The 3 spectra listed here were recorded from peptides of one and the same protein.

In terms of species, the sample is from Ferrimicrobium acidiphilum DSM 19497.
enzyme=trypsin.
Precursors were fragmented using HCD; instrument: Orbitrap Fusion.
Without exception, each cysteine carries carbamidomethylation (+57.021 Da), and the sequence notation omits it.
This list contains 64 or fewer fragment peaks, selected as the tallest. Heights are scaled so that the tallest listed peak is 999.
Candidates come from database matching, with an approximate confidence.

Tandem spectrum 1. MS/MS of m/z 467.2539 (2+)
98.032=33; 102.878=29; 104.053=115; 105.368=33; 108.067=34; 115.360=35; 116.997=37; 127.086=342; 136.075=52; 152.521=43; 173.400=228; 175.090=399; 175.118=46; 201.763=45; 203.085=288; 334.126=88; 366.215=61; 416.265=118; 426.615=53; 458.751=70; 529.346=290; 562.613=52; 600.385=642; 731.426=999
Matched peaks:
y1 +R	175.12
y3 +QL	416.27
y4 +L	529.35
y5 +A	600.39
y6 +M	731.43
y6++	366.22
b2 +AM	203.09
b3 +M	334.13
a2	175.09
M immonium	104.05
Possible sequences:
1. AMMALQLR	0.99

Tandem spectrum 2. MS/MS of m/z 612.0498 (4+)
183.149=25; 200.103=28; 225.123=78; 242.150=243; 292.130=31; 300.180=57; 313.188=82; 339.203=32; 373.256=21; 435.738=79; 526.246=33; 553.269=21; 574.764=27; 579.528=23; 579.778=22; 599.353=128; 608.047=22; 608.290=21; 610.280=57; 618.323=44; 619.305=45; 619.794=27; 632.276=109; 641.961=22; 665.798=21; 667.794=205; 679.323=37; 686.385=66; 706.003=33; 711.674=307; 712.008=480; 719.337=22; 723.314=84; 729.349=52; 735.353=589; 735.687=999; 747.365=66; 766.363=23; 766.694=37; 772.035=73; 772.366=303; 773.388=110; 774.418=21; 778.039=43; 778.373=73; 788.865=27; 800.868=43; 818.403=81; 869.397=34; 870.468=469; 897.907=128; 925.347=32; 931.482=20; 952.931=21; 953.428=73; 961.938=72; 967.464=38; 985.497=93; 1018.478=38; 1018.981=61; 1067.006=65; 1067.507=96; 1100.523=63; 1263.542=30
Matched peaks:
y3 +VVR	373.26
y5 +PE	599.35
y5++	300.18
y6 +S	686.39
y8 +PS	870.47
y8++	435.74
y9 +D	985.50
y10 +D	1100.52
y13++ +AEH	719.34
y14++ +Y	800.87
y15++ +H	869.40
y16++ +G	897.91
y17++ +Q	961.94
y18++ +I	1018.48
y18+++	679.32
y19++ +P	1067.01
y19+++	711.67
y20+++ +A	735.35
y21+++ +Q	778.04
b2 +IQ	242.15
b3 +A	313.19
y17-H2O++	952.93
y17-NH3++	953.43
b2-NH3	225.12
internal QA	200.10
internal PIQ	339.20
y19+++ isotope	712.01
y20+++ isotope	735.69
y21+++ isotope	778.37
y18++ isotope	1018.98
y19++ isotope	1067.51
Possible sequences:
1. IQAPIQGHYAEHDDPSSPEVVR	0.99

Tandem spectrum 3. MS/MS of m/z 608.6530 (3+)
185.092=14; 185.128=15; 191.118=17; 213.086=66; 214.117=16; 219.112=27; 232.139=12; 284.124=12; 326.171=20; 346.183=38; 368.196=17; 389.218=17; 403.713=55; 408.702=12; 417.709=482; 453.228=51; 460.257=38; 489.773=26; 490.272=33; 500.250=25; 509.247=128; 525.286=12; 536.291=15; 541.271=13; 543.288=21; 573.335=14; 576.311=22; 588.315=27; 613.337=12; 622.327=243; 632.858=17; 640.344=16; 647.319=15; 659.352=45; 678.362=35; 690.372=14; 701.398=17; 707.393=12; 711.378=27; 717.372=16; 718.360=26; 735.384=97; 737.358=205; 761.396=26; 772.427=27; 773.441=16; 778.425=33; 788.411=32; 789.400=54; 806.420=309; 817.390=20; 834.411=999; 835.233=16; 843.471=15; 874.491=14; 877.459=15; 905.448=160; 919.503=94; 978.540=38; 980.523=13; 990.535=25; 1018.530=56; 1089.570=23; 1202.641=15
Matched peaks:
y2 +GR	232.14
y3 +N	346.18
y4 +Y	509.25
y5 +L	622.33
y6 +D	737.36
y7 +P	834.41
y7++	417.71
y8 +A	905.45
y8++	453.23
y9 +L	1018.53
y10 +A	1089.57
b2 +FA	219.11
b7	735.38
b8 +A	806.42
b9 +L	919.50
b10 +A	990.54
y7-NH3	817.39
y7-H2O++	408.70
b7-H2O	717.37
b7-NH3	718.36
b8-H2O	788.41
b8-NH3	789.40
a2	191.12
a8	778.43
internal PD-CO	185.09
internal LA	185.13
internal PD	213.09
internal APD	284.12
internal PDL	326.17
internal GFLA	389.22
Possible sequences:
1. FAAQGFLALAPDLYNGR	0.99

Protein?
Carboxymethylenebutenolidase (clcD1, A0A0D8FWP9).

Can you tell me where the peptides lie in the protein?
FAAQGFLALAPDLYNGR (49-65), AMMALQLR (76-83), IQAPIQGHYAEHDDPSSPEVVR (150-171).

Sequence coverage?
21% of the protein: 47 of 227 residues.